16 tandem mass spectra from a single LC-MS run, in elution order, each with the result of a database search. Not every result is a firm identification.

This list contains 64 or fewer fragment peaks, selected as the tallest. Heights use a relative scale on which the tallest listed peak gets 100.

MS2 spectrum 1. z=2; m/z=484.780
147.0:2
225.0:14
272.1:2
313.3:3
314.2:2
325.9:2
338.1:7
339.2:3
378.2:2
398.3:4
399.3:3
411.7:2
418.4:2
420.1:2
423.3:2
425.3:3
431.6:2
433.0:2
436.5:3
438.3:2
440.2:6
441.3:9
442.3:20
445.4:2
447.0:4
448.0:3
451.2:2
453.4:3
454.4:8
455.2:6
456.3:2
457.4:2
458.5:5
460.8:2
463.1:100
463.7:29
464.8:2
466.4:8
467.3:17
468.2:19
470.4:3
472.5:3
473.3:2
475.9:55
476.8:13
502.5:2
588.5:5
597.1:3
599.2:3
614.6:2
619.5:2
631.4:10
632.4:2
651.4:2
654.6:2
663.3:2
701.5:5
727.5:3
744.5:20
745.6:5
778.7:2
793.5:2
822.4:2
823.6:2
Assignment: SHIEALK[+43.0058]K, probability 90%
Bond coverage: 5 of 7 | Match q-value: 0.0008 | From protein: Aryl-phospho-beta-D-glucosidase BglA (bglA, P42973) | Protein positions: 403-410 | Taxon: Bacillus subtilis
Labelled peaks: 631.4 (y5) | 744.5 (y6 +I) | 441.3 (y7++ +H) | 225.0 (b2 +SH) | 338.1 (b3 +I) | 467.3 (b4 +E) | 651.4 (b6 +AL) | 727.5 (y6-NH3) | 475.9 (prec-H2O++) | 632.4 (y5 isotope) | 745.6 (y6 isotope)

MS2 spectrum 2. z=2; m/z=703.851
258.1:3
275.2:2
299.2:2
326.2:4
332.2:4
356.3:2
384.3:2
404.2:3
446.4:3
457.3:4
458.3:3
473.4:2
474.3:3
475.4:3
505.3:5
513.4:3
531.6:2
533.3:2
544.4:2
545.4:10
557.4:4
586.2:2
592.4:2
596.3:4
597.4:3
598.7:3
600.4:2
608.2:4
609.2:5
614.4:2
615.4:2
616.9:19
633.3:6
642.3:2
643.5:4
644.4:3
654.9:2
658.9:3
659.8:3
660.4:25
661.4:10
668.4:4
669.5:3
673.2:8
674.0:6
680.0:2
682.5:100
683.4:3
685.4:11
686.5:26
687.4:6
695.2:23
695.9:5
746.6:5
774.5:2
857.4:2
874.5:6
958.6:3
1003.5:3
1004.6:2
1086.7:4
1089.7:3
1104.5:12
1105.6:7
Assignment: [+43.0058]-MKTEQLQTEQK, probability 85%
Bond coverage: 4 of 10 | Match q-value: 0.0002 | From protein: Ribose import permease protein RbsC (rbsC, P36948) | Protein positions: 1-11 | Taxon: Bacillus subtilis
Labelled peaks: 874.5 (y7) | 1104.5 (y9 +TE) | 616.9 (y10++ +K) | 533.3 (b4) | 774.5 (b6 +QL) | 857.4 (y7-NH3) | 1086.7 (y9-H2O) | 695.2 (prec-H2O++) | 1105.6 (y9 isotope)

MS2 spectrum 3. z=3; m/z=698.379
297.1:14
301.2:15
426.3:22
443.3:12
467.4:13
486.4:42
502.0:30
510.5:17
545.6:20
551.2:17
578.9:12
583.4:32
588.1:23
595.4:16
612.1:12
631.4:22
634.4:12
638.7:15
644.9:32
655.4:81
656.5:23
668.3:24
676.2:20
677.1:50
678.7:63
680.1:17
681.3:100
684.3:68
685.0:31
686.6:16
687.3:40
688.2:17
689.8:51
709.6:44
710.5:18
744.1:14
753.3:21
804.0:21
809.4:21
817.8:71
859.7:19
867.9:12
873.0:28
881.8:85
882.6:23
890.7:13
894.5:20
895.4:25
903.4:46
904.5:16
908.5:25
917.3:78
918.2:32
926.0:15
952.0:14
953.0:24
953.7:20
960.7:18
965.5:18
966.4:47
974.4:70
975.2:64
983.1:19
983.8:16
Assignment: [+43.0058]-NRVILSHRAVVESEQANK, probability 75%
Labelled peaks: 676.2 (y6) | 684.3 (y12++) | 890.7 (y16++) | 510.5 (b8++) | 595.4 (b10++ +AV) | 644.9 (b11++ +V) | 709.6 (b12++ +E) | 817.8 (b14++ +SE) | 881.8 (b15++ +Q) | 917.3 (b16++ +A) | 974.4 (b17++ +N) | 297.1 (b2-NH3) | 744.1 (b13-H2O++) | 545.6 (b14+++ or b9++)

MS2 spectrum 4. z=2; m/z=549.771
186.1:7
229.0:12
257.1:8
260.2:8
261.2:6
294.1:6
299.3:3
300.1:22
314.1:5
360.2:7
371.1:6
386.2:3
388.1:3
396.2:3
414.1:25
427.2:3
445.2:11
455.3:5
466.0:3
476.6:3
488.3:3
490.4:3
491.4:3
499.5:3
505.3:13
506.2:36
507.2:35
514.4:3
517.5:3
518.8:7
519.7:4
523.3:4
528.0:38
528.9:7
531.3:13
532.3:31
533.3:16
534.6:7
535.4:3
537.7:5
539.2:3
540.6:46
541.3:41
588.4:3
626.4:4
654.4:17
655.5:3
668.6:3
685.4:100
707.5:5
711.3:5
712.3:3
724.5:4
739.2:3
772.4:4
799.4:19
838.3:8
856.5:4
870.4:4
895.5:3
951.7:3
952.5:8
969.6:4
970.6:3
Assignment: [+43.0058]-GQANPPMVNK, probability 90%
Bond coverage: 6 of 9 | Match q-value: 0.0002 | From protein: Aspartyl/glutamyl-tRNA(Asn/Gln) amidotransferase subunit B (gatB, O30509) | Protein positions: 458-467 | Taxon: Bacillus subtilis
Labelled peaks: 360.2 (y3 +VNK) | 685.4 (y6 +PPM) | 799.4 (y7 +N) | 870.4 (y8 +A) | 229.0 (b2 +[+43.0058]-GQ) | 300.1 (b3 +A) | 414.1 (b4 +N) | 739.2 (b7 +PPM) | 838.3 (b8 +V) | 952.5 (b9 +N) | 396.2 (b4-H2O) | 386.2 (a4) | 711.3 (a7) | 540.6 (prec-H2O++)

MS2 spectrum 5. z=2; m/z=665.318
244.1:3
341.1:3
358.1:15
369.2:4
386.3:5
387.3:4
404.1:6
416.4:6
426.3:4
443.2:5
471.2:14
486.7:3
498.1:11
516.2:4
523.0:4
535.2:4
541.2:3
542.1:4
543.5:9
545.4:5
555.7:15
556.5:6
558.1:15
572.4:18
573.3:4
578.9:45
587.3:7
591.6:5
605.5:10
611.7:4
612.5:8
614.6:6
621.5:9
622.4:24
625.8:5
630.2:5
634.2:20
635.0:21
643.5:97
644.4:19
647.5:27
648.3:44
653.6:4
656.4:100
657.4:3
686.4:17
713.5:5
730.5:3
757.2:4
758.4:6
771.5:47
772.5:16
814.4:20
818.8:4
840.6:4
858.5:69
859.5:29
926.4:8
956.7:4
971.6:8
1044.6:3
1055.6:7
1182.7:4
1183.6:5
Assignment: [+43.0058]-IETEGANPAEQK, probability 90%
Bond coverage: 7 of 11 | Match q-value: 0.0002 | From protein: Lipoamide acyltransferase component of branched-chain alpha-keto acid dehydrogenase complex (bfmBB, P37942) | Protein positions: 77-88 | Taxon: Bacillus subtilis
Labelled peaks: 404.1 (y3 +EQK) | 572.4 (y5 +PA) | 686.4 (y6 +N) | 814.4 (y8 +GA) | 1044.6 (y10 +TE) | 523.0 (y10++) | 516.2 (b4) | 758.4 (b7 +GAN) | 1055.6 (b10 +PAE) | 1183.6 (b11 +Q) | 386.3 (y3-H2O) | 369.2 (b3-H2O) | 498.1 (b4-H2O) | 545.4 (a5) | 656.4 (prec-H2O++)

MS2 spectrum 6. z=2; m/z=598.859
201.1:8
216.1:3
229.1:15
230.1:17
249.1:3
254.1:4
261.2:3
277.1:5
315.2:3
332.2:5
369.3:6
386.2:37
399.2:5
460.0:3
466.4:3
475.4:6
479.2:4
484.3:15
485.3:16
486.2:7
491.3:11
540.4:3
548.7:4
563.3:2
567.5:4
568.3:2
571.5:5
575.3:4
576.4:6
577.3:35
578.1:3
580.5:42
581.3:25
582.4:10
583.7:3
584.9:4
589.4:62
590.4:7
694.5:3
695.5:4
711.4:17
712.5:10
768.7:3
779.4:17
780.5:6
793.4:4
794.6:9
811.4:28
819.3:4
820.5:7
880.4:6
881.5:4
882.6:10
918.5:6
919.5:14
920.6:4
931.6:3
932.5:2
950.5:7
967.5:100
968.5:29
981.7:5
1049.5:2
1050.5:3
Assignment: SQVK[+43.0058]ILVRPN, probability 90%
Bond coverage: 6 of 9 | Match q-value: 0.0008 | From protein: (R,R)-butanediol dehydrogenase (bdhA, O34788) | Protein positions: 337-346 | Taxon: Bacillus subtilis
Labelled peaks: 230.1 (y2 +PN) | 386.2 (y3 +R) | 485.3 (y4 +V) | 711.4 (y6 +IL) | 882.6 (y7 +K[+43.0058]) | 981.7 (y8 +V) | 491.3 (y8++) | 216.1 (b2 +SQ) | 315.2 (b3 +V) | 486.2 (b4 +K[+43.0058]) | 811.4 (b7 +ILV) | 967.5 (b8 +R) | 484.3 (b8++) | 695.5 (b6-NH3) | 793.4 (b7-H2O) | 950.5 (b8-NH3) | 589.4 (prec-H2O++) | 968.5 (b8 isotope)

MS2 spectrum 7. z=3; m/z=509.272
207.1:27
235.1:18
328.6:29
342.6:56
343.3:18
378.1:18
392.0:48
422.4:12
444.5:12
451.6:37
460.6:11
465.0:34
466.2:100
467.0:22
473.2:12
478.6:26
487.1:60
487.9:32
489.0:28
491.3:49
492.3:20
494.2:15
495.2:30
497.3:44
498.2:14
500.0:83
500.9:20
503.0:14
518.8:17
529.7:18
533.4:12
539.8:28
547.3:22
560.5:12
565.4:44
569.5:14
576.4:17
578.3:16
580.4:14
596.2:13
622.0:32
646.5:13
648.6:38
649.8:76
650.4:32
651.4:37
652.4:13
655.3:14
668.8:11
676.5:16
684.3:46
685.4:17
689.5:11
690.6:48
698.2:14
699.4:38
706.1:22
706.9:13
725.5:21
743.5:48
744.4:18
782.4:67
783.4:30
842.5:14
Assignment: [+43.0058]-ERFAHVFQAIHK, probability 60%
Labelled peaks: 596.2 (y5) | 743.5 (y6 +F) | 842.5 (y7 +V) | 547.3 (b4) | 684.3 (b5 +H) | 342.6 (b5++) | 466.2 (b7++ +VF) | 529.7 (b8++ +Q) | 565.4 (b9++ +A) | 622.0 (b10++ +I) | 690.6 (b11++ +H) | 685.4 (b5 isotope) | 744.4 (y6 isotope)

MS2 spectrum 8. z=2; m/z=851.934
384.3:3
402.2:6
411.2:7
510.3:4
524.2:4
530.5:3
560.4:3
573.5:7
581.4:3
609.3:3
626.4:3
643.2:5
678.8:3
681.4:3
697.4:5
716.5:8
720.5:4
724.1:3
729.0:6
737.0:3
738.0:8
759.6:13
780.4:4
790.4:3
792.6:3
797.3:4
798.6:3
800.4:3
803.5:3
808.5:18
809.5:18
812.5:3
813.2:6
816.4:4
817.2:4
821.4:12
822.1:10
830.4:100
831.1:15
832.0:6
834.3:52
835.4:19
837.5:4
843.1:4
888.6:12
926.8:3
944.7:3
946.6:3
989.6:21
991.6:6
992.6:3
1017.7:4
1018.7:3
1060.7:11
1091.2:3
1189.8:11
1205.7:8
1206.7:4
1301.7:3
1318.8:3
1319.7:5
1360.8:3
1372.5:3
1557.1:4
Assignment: VENGNEATESVK[+43.0058]AAIK, probability 90%
Bond coverage: 9 of 15 | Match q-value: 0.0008 | From protein: Glyoxal reductase (yvgN, O32210) | Protein positions: 27-42 | Taxon: Bacillus subtilis
Labelled peaks: 402.2 (y4) | 573.5 (y5 +K[+43.0058]) | 759.6 (y7 +SV) | 888.6 (y8 +E) | 989.6 (y9 +T) | 1060.7 (y10 +A) | 1189.8 (y11 +E) | 1360.8 (y13 +GN) | 738.0 (y14++ +N) | 1301.7 (b12) | 384.3 (y4-H2O) | 626.4 (b6-NH3) | 697.4 (b7-NH3) | 843.1 (prec-H2O++)

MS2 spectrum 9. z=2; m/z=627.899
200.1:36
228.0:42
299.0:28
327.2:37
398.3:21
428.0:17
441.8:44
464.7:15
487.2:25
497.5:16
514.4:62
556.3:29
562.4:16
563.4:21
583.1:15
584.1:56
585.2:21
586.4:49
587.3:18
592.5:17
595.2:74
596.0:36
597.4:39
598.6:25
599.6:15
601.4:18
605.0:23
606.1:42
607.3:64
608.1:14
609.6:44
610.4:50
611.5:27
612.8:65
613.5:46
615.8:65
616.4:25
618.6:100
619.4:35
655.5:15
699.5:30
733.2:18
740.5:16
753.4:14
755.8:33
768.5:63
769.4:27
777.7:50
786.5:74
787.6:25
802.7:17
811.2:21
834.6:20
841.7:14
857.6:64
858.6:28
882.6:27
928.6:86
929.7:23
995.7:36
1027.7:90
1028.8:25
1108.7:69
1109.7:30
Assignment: [+57.0215]-GIVAASLGRLLK, probability 60%
Labelled peaks: 586.4 (y5) | 699.5 (y6 +L) | 786.5 (y7 +S) | 857.6 (y8 +A) | 928.6 (y9 +A) | 464.7 (y9++) | 1027.7 (y10 +V) | 514.4 (y10++) | 228.0 (b2 +[+57.0215]-GI) | 327.2 (b3 +V) | 398.3 (b4 +A) | 556.3 (b6 +AS) | 882.6 (b9 +LGR) | 441.8 (b9++) | 995.7 (b10 +L) | 1108.7 (b11 +L) | 200.1 (a2) | 618.6 (prec-H2O++) | 587.3 (y5 isotope) | 787.6 (y7 isotope) | 858.6 (y8 isotope) | 929.7 (y9 isotope) | 1028.8 (y10 isotope) | 1109.7 (b11 isotope)

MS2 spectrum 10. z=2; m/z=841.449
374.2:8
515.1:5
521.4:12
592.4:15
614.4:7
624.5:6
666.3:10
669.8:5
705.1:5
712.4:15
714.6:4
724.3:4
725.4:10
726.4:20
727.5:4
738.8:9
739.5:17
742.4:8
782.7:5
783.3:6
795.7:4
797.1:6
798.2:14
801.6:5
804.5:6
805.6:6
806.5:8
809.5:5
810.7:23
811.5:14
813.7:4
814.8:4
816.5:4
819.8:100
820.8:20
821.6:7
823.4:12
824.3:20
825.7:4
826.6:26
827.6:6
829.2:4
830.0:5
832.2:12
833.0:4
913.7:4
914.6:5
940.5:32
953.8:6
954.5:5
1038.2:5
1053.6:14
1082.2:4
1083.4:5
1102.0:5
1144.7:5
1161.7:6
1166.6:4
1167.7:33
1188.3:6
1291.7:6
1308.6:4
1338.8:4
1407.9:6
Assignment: TELK[+43.0058]NLNSFAFVQK, probability 90%
Bond coverage: 11 of 13 | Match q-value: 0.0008 | From protein: Aspartyl/glutamyl-tRNA(Asn/Gln) amidotransferase subunit B (gatB, O30509) | Protein positions: 210-223 | Taxon: Bacillus subtilis
Labelled peaks: 374.2 (y3 +VQK) | 521.4 (y4 +F) | 592.4 (y5 +A) | 739.5 (y6 +F) | 826.6 (y7 +S) | 940.5 (y8 +N) | 1053.6 (y9 +L) | 1167.7 (y10 +N) | 1338.8 (y11 +K[+43.0058]) | 726.4 (y12++ +L) | 742.4 (b6) | 1161.7 (b10) | 1308.6 (b11 +F) | 1407.9 (b12 +V) | 809.5 (y7-NH3) | 725.4 (b6-NH3) | 1144.7 (b10-NH3) | 1291.7 (b11-NH3) | 827.6 (y7 isotope)

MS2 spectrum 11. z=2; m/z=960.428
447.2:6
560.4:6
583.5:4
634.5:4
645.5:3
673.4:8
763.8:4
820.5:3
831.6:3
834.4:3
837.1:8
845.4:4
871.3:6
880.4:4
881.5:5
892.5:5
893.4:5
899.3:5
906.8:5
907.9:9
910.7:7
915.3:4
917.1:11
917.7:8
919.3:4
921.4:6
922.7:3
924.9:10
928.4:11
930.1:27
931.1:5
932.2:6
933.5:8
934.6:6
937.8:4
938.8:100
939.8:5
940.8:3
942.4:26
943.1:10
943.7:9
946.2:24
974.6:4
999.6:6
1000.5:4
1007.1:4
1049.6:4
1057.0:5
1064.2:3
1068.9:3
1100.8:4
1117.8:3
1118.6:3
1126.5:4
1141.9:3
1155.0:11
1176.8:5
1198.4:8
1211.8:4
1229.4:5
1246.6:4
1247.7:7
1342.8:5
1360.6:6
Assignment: [+43.0058]-GC[+57.0215]DAIIFTAGSGGSTGYDK, probability 90%
Bond coverage: 8 of 18 | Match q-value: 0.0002 | From protein: Uncharacterized sugar epimerase YhfK (yhfK, O07609) | Protein positions: 66-84 | Taxon: Bacillus subtilis
Labelled peaks: 583.5 (y5) | 928.4 (y10) | 999.6 (y11 +A) | 1247.7 (y13 +FT) | 1360.6 (y14 +I) | 447.2 (b4) | 560.4 (b5 +I) | 673.4 (b6 +I) | 820.5 (b7 +F) | 921.4 (b8 +T) | 1049.6 (b10 +AG) | 974.6 (b9-H2O) | 1000.5 (y11 isotope)

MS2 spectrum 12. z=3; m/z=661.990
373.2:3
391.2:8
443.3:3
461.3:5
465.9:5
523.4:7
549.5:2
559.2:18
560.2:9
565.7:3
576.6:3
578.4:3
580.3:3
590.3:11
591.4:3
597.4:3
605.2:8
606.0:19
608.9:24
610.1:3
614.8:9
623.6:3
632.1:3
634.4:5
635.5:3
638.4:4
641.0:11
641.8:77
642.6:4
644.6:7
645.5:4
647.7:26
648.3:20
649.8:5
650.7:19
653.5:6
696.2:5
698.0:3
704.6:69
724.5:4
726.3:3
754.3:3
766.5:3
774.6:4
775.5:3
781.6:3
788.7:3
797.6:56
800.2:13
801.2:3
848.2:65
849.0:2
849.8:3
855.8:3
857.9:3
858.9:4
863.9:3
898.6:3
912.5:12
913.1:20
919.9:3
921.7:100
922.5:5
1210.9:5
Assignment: [+43.0058]-VFTWAQYDRIAEEQGK, probability 90%
Bond coverage: 10 of 15 | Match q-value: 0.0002 | From protein: Isocitrate dehydrogenase [NADP] (icd, P39126) | Protein positions: 248-263 | Taxon: Bacillus subtilis
Labelled peaks: 461.3 (y4) | 590.3 (y5 +E) | 465.9 (y8++ +RIA) | 523.4 (y9++ +D) | 704.6 (y12++ +AQY) | 797.6 (y13++ +W) | 848.2 (y14++ +T) | 921.7 (y15++ +F) | 614.8 (y15+++) | 391.2 (b3 +[+43.0058]-VFT) | 648.3 (b5 +WA) | 606.0 (b9++) | 698.0 (b11++ +IA) | 443.3 (y4-H2O) | 373.2 (b3-H2O) | 559.2 (b4-H2O) | 912.5 (y15-H2O++ or y8-H2O) | 591.4 (y5 isotope)

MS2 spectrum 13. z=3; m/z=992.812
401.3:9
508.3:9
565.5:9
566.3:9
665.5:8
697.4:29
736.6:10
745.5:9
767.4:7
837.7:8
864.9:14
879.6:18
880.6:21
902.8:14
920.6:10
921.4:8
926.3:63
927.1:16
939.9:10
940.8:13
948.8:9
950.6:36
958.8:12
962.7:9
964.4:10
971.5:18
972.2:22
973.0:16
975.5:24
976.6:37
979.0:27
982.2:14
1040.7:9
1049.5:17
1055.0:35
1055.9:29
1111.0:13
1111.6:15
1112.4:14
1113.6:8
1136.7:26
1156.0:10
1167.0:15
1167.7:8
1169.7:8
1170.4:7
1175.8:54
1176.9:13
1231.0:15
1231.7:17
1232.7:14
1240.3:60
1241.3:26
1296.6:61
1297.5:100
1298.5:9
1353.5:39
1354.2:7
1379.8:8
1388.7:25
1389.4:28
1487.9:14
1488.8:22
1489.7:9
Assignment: [+43.0058]-EVLDAC[+57.0215]DIKDADVPVISNVSADVMTEK, probability 30%
Labelled peaks: 508.3 (y4) | 880.6 (y8) | 745.5 (y14++) | 1296.6 (y24++) | 864.9 (y24+++) | 1353.5 (y25++ +L) | 1388.7 (b12) | 1049.5 (b19++)

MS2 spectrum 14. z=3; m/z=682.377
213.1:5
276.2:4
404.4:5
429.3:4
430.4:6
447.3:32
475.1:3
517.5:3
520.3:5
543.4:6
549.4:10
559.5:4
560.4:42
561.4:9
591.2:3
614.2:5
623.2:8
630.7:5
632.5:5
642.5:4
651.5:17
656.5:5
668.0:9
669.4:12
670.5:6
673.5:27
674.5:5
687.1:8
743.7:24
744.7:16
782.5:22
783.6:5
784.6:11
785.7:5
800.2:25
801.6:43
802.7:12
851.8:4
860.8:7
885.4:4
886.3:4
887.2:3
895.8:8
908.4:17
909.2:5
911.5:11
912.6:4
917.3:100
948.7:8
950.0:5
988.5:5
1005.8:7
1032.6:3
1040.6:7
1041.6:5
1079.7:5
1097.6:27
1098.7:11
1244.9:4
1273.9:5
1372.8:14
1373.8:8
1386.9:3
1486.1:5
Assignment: IVLDDLIEEGFGALIK[+43.0058]EK, probability 90%
Bond coverage: 12 of 17 | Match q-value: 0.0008 | From protein: (R,R)-butanediol dehydrogenase (bdhA, O34788) | Protein positions: 319-336 | Taxon: Bacillus subtilis
Labelled peaks: 276.2 (y2 +EK) | 447.3 (y3 +K[+43.0058]) | 560.4 (y4 +I) | 673.5 (y5 +L) | 801.6 (y7 +GA) | 948.7 (y8 +F) | 1005.8 (y9 +G) | 632.5 (y11++ +EE) | 917.3 (y16++) | 213.1 (b2 +IV) | 669.4 (b6) | 782.5 (b7 +I) | 911.5 (b8 +E) | 1040.6 (b9 +E) | 1097.6 (b10 +G) | 549.4 (b10++) | 1372.8 (b13 +FGA) | 687.1 (b13++) | 743.7 (b14++ +L) | 800.2 (b15++ +I) | 950.0 (b17++ +K[+43.0058]E) | 429.3 (y3-H2O) | 430.4 (y3-NH3) | 543.4 (y4-NH3) | 656.5 (y5-NH3) | 784.6 (y7-NH3) | 1079.7 (b10-H2O) | 642.5 (b12-H2O++) | 623.2 (b11++ or y11-H2O++) | 651.5 (b12++ or b6-H2O) | 908.4 (y16-H2O++ or y16-NH3++) | 561.4 (y4 isotope) | 670.5 (b6 isotope) | 674.5 (y5 isotope) | 785.7 (y7-NH3 isotope) | 802.7 (y7 isotope) | 912.6 (b8 isotope) | 1041.6 (b9 isotope) | 1098.7 (b10 isotope) | 1373.8 (b13 isotope)

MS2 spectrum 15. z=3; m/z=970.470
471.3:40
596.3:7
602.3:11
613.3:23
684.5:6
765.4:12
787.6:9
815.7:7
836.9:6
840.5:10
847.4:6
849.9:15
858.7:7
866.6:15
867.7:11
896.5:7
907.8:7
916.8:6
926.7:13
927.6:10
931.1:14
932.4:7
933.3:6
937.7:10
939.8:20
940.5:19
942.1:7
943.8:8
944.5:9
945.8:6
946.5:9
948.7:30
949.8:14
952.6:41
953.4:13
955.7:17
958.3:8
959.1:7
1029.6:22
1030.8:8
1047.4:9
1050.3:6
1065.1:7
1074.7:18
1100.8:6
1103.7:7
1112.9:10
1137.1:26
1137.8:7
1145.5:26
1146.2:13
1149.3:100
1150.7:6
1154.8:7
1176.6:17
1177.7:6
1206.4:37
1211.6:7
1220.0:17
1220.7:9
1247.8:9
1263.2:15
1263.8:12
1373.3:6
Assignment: [+43.0058]-VELNNPTPYFTELTAFYTYMPINK, probability 75%
Labelled peaks: 471.3 (y4) | 602.3 (y5 +M) | 765.4 (y6 +Y) | 1029.6 (y8 +YT) | 1176.6 (y9 +F) | 1050.3 (y17++) | 1100.8 (y18++ +T) | 1149.3 (y19++ +P) | 1206.4 (y20++ +N) | 1263.2 (y21++ +N) | 613.3 (b5) | 1154.8 (b19++) | 1220.0 (b20++ +M) | 596.3 (b5-NH3) | 1373.3 (b23-H2O++) | 1030.8 (y8 isotope) | 1177.7 (y9 isotope)

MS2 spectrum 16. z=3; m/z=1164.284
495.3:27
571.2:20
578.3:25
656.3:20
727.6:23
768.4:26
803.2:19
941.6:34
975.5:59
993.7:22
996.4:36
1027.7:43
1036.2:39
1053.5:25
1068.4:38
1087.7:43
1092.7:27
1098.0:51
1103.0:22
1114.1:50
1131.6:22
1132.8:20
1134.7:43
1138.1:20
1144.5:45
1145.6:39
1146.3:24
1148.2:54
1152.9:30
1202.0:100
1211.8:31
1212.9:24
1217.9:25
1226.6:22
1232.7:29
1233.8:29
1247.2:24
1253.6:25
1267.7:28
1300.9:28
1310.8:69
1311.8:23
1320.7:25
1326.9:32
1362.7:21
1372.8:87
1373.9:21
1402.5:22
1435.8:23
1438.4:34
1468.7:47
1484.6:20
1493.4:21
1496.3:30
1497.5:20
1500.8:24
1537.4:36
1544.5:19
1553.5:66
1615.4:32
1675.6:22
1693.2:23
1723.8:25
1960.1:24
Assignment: no reliable match

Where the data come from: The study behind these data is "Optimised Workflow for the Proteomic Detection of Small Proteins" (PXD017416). Sample origin: Bacillus subtilis subsp. subtilis str. 168. Proteins were digested with trypsin. Fragmentation technique: CID. Low-resolution MS/MS; allow 0.5 m/z on fragment masses.